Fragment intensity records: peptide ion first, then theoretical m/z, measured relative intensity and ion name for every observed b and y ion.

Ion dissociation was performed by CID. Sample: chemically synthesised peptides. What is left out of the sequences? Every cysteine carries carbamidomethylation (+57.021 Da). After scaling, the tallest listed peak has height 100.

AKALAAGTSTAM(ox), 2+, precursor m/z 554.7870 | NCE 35
166.0532 10 y1
200.1394 6 b2
237.0903 12 y2
263.6710 2 b6 2+
271.1765 3 b3
338.1380 6 y3
342.7056 6 b8 2+
384.2605 35 b4
386.2216 2 b9 2+
425.1701 17 y4
455.2976 68 b5
472.2640 8 b11 2+
519.2684 9 y11 2+
526.3348 100 b6
583.3562 96 b7
654.2763 72 y7
684.4039 23 b8
725.3134 56 y8
771.4359 9 b9
838.3975 12 y9
872.4836 25 b10
909.4346 13 y10
943.5208 70 b11

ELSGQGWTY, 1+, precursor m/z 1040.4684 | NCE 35
330.1660 4 b3
387.1874 1 b4
469.2082 4 y3
515.2460 15 b5
526.2296 3 y4
572.2675 11 b6
654.2882 8 y5
711.3097 24 y6
758.3468 66 b7
798.3417 50 y7
859.3945 100 b8
911.4258 3 y8

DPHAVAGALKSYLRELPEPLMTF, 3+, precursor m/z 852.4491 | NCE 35
267.1339 9 y2
398.1744 5 y3
591.2885 4 b6
608.3112 31 y5
719.3471 2 b8
740.4070 4 b14 2+
798.4105 82 y13 2+
804.9283 11 b15 2+
832.4312 2 b9
834.4066 22 y7
861.4703 25 b16 2+
862.4580 9 y14 2+
909.9967 2 b17 2+
947.4907 2 y8
974.5180 96 b18 2+
983.0294 5 y17 2+
1018.5479 9 y18 2+
1023.0444 11 b19 2+
1068.0822 15 y19 2+
1079.5864 69 b20 2+
1103.6007 15 y20 2+
1145.1067 100 b21 2+
1172.1301 4 y21 2+
1195.6305 15 b22 2+

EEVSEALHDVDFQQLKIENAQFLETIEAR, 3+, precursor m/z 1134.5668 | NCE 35
358.1609 2 b3
375.1987 4 y3
445.1929 1 b4
488.2827 4 y4
555.2591 1 b10 2+
574.2355 1 b5
589.3304 18 y5
645.2726 4 b6
646.3357 2 y11 2+
686.3068 2 b12 2+
718.3730 21 y6
750.3361 4 b13 2+
758.3567 7 b7
767.3990 4 y13 2+
814.3654 12 b14 2+
831.4570 50 y7
870.9074 7 b15 2+
887.9885 6 y15 2+
895.4156 14 b8
934.9549 9 b16 2+
952.0178 6 y16 2+
978.5255 33 y8
991.4969 38 b17 2+
1010.4425 15 b9
1016.0471 26 y17 2+
1056.0182 14 b18 2+
1089.5813 85 y18 2+
1106.5841 38 y9
1109.5110 18 b10
1113.0397 11 b19 2+
1147.0947 12 y19 2+
1148.5582 2 b20 2+
1177.6212 32 y10
1196.6290 31 y20 2+
1212.5875 8 b21 2+
1224.5378 42 b11
1254.1425 49 y21 2+
1286.1217 3 b22 2+
1291.6641 36 y11
1322.6719 100 y22 2+
1342.6637 6 b23 2+
1371.6063 17 b12
1379.2140 26 y23 2+
1407.1851 6 b24 2+
1414.7325 13 y24 2+
1420.7067 51 y12
1479.2538 9 y25 2+
1499.6649 14 b13
1514.2510 6 b26 2+
1533.7908 37 y13
1578.7722 10 b27 2+
1627.7235 11 b14
1661.8857 8 y14
1740.8075 18 b15
1774.9697 2 y15
1868.9025 1 b16

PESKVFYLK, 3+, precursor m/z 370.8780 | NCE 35
147.1128 19 y1
221.6185 8 b4 2+
227.1026 30 b2
260.1969 12 y2
271.1526 41 b5 2+
285.6679 19 y4 2+
314.1347 12 b3
335.2021 38 y5 2+
344.6869 18 b6 2+
399.2496 4 y6 2+
423.2602 51 y3
426.2185 27 b7 2+
442.2296 100 b4
482.7606 18 b8 2+
507.2870 46 y8 2+
541.2980 7 b5
570.3286 82 y4
669.3970 16 y5
688.3665 4 b6
851.4298 5 b7